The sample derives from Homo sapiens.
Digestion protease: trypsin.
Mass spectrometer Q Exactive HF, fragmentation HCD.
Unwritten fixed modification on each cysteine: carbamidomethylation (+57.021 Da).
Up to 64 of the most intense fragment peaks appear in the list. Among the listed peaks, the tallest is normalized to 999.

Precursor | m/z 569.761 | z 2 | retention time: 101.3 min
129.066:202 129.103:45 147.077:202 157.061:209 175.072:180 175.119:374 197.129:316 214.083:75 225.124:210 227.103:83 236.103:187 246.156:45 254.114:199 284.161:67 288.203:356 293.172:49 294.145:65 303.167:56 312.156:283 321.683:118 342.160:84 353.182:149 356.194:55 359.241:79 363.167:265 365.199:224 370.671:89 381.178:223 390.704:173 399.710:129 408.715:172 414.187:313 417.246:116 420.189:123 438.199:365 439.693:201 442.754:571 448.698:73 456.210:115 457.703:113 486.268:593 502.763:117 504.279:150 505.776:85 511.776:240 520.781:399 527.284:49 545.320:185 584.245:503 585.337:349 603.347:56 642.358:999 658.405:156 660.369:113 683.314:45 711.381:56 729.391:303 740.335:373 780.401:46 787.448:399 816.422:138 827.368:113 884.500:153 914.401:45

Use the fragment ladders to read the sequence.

The precursor at m/z 569.761 with charge 2+ has a neutral mass of 1137.507 Da.

The y series is read from the C-terminus and starts from water plus a proton (19.018):
y1 175.119: +156.101 = R
y2 288.203: +113.084 = L/I
y3 417.246: +129.043 = E
y4 584.245: +166.999 = S(+79.97)
y5 683.314: +99.069 = V
y6 740.335: +57.021 = G
y7 827.368: +87.033 = S
y8 914.401: +87.033 = S
Last y ion to MH+: 224.11 = an open gap

Stepping through the b ions from the N-terminus, beginning from a proton (1.007):
b ion 225.124: +224.117 = an open gap
b ion 312.156: +87.032 = S
b ion 456.210: +144.054 = possibly G + S

Reading, N- to C-terminus: (224.117 Da)SSGVS[+79.9663]ELR (unresolved stretches are given as masses). Read L as L or I.

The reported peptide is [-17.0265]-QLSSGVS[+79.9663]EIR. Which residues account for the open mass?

Gap 224.117 -> [-17.0265]-QL (224.116)
Its calculated mass is 1137.507 Da, and the precursor gives 1137.507.

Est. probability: 99%
Peak identities: [(175.119, "y1 +R"), (288.203, "y2 +I"), (417.246, "y3 +E"), (584.245, "y4 +S[+79.9663]"), (683.314, "y5 +V"), (342.160, "y5++"), (740.335, "y6 +G"), (370.671, "y6++"), (827.368, "y7 +S"), (414.187, "y7++"), (914.401, "y8 +S"), (457.703, "y8++"), (225.124, "b2 +[-17.0265]-QL"), (312.156, "b3 +S"), (456.210, "b5 +SG"), (486.268, "y4-H3PO4"), (585.337, "y5-H3PO4"), (293.172, "y5-H3PO4++"), (642.358, "y6-H3PO4"), (321.683, "y6-H3PO4++"), (729.391, "y7-H3PO4"), (365.199, "y7-H3PO4++"), (816.422, "y8-H3PO4"), (408.715, "y8-H3PO4++"), (448.698, "y8-H2O++"), (294.145, "b3-H2O"), (381.178, "b4-H2O"), (438.199, "b5-H2O"), (197.129, "a2"), (284.161, "a3"), (147.077, "internal SS-CO"), (157.061, "internal SS-H2O"), (175.072, "internal SS")]